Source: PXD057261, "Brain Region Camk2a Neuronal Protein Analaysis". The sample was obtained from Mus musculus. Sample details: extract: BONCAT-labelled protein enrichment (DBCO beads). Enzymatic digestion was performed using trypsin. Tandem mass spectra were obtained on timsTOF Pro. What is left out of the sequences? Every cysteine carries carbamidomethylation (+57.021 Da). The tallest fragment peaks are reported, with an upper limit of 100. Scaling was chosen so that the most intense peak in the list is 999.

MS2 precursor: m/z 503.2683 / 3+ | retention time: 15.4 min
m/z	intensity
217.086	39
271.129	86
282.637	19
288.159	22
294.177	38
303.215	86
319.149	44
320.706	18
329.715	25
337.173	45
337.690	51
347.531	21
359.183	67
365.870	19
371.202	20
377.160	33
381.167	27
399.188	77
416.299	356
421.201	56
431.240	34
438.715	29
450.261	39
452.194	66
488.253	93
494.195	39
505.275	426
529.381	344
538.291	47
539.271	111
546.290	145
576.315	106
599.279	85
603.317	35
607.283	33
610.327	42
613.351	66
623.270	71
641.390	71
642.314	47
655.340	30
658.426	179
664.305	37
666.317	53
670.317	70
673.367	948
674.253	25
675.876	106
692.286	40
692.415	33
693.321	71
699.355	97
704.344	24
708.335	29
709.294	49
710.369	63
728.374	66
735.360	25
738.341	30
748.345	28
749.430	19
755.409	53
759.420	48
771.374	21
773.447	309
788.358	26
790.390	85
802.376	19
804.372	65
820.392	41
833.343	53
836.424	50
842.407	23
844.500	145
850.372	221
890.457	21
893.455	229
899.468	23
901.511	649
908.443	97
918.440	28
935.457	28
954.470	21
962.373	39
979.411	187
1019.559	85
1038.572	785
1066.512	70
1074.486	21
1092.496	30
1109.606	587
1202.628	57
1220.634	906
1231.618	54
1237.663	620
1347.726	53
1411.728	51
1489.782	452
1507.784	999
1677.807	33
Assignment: [Formyl]-ELQAHGADELLKR
Posterior probability: 0.90
Also possible: none in contention
Chemical formula: C64H106N20O22
Theoretical neutral mass: 1506.7791 Da
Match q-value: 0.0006
From protein: Actin-related protein 2/3 complex subunit 2 (Arpc2, Q9CVB6)
Position in protein: 66-78
Neutral mass: 1506.783 Da
Residues whose order the peaks leave open: K12-R13
Annotation:
1507.784 p
1220.634 y11-NH3
1038.572 y9
901.511 y8
1237.663 y11
1109.606 y10
416.299 y3
529.381 y4
773.447 y6
850.372 b8
979.411 b9
658.426 y5
675.876 y12^2+
271.129 b2
303.215 y2
399.188 b3
641.390 y5-NH3
833.343 b8-NH3
610.327 y11-H2O^2+
664.305 b6
607.283 b5
1092.496 b10
329.715 y5^2+
1074.486 b10-H2O
320.706 y5-H2O^2+